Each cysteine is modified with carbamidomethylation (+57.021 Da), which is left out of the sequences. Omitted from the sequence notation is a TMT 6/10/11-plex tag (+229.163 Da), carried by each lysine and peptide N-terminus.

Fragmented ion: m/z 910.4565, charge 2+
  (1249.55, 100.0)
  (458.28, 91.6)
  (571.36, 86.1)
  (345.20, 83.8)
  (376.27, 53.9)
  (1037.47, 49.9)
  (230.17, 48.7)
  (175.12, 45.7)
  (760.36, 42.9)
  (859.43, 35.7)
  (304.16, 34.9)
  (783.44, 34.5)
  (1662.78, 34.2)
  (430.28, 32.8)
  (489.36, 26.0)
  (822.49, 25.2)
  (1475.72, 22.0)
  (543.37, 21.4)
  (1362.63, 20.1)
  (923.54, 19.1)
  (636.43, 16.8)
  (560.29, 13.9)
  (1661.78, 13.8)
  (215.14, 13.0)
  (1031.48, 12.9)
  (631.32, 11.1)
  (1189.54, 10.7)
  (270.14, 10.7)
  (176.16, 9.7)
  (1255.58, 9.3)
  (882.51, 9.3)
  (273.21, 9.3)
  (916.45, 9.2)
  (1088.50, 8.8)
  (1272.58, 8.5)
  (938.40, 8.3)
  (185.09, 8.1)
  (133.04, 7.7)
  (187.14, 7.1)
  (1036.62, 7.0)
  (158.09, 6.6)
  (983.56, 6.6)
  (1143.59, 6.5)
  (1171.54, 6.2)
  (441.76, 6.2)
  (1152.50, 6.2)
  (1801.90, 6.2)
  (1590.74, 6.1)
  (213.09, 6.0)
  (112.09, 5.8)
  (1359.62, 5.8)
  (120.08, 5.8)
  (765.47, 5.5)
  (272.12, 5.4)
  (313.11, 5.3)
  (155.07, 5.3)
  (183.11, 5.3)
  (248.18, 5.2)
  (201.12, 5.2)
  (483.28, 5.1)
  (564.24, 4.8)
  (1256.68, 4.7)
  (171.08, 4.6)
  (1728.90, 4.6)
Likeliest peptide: DLLPDVTCLMEER (near certain, 99%)
PTMs: only the fixed ones
Chemical formula: C74[13C]4H131N18[15N]O26S2
Precursor mass error: -4.1 ppm
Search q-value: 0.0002
Order not shown by the fragments: M10-E11
Peak identities:
  (1249.55, 100.0) <y10>
  (458.28, 91.6) <b2>
  (571.36, 86.1) <b3>
  (345.20, 83.8) <b1>
  (376.27, 53.9) <?>
  (1037.47, 49.9) <y8>
  (230.17, 48.7) <tag ion>
  (175.12, 45.7) <y1>
  (760.36, 42.9) <?>
  (859.43, 35.7) <?>
  (304.16, 34.9) <y2>
  (783.44, 34.5) <b5>
  (1662.78, 34.2) <?>
  (430.28, 32.8) <a2>
  (489.36, 26.0) <?>
  (822.49, 25.2) <?>
  (1475.72, 22.0) <y12>
  (543.37, 21.4) <a3>
  (1362.63, 20.1) <y11>
  (923.54, 19.1) <?>
  (636.43, 16.8) <?>
  (560.29, 13.9) <?>
  (1661.78, 13.8) <?>
  (215.14, 13.0) <?>
  (1031.48, 12.9) <?>
  (631.32, 11.1) <?>
  (1189.54, 10.7) <?>
  (270.14, 10.7) <?>
  (176.16, 9.7) <?>
  (1255.58, 9.3) <?>
  (882.51, 9.3) <b6>
  (273.21, 9.3) <?>
  (916.45, 9.2) <?>
  (1088.50, 8.8) <?>
  (1272.58, 8.5) <?>
  (938.40, 8.3) <y7>
  (185.09, 8.1) <int PD-CO>
  (133.04, 7.7) <immonium C(cam)>
  (187.14, 7.1) <?>
  (1036.62, 7.0) <?>
  (158.09, 6.6) <y1-NH3>
  (983.56, 6.6) <b7>
  (1143.59, 6.5) <b8>
  (1171.54, 6.2) <?>
  (441.76, 6.2) <?>
  (1152.50, 6.2) <y9>
  (1801.90, 6.2) <?>
  (1590.74, 6.1) <?>
  (213.09, 6.0) <int PD>
  (112.09, 5.8) <immonium R-NH3>
  (1359.62, 5.8) <?>
  (120.08, 5.8) <?>
  (765.47, 5.5) <?>
  (272.12, 5.4) <?>
  (313.11, 5.3) <?>
  (155.07, 5.3) <?>
  (183.11, 5.3) <int VT-H2O>
  (248.18, 5.2) <?>
  (201.12, 5.2) <int VT>
  (483.28, 5.1) <?>
  (564.24, 4.8) <y4>
  (1256.68, 4.7) <b9>
  (171.08, 4.6) <?>
  (1728.90, 4.6) <?>

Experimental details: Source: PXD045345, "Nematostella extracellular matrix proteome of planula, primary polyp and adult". Origin (species): Nematostella vectensis. Recorded for this sample: material: decellularized mesoglea (extracellular matrix). Peptides were generated by digestion with trypsin. Acquired on Q Exactive.